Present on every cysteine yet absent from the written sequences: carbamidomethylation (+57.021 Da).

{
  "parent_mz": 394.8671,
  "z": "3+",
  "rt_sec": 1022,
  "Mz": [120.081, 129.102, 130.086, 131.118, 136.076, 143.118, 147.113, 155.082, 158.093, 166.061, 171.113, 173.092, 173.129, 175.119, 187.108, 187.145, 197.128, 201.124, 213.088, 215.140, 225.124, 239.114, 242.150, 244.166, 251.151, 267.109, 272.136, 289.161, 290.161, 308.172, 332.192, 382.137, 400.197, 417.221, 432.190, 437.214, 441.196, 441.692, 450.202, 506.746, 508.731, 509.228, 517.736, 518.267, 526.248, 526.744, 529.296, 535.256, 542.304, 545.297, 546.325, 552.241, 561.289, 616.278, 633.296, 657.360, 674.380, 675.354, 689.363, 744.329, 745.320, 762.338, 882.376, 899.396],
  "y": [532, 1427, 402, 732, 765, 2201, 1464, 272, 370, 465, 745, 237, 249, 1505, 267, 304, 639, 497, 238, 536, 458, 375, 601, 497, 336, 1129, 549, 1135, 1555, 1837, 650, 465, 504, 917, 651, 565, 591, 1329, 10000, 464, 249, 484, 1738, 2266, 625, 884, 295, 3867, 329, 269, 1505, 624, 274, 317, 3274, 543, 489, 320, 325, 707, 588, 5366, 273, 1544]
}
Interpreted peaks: y1+ 175.119 | y2+ 289.161 | y3+ 417.221 | y4+ 518.267 | y5+ 633.296 | y6+ 762.338 | y7+ 899.396 | y7++ 450.202 | y8++ 506.746 | y9++ 535.256 | b2+ 171.113 | y1-NH3+ 158.093 | y2-NH3+ 272.136 | y3-NH3+ 400.197 | y6-H2O+ 744.329 | y7-NH3+ 882.376 | y7-H2O++ 441.196 | y7-NH3++ 441.692 | y9-H2O++ 526.248 | y9-NH3++ 526.744 | a2+ 143.118 | internal HE-CO 239.114 | internal IH 251.151 | internal HE 267.109 | internal GIH 308.172 | internal HED 382.137 | internal GIHE 437.214
ID: LGIHEDTQNR [99%]
Elemental formula: C48H79N17O18; Precursor error: +0.5 ppm; Intensity explained: 67%; Bond coverage: 9 of 9; Neutral mass: 1181.579 Da

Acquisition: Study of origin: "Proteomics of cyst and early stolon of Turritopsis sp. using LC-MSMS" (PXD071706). Sample details: organism: Turritopsis sp; material: early stolon; treatment: mechanical injury. enzyme=trypsin. The instrument in this experiment was LTQ Orbitrap; ions were fragmented by HCD.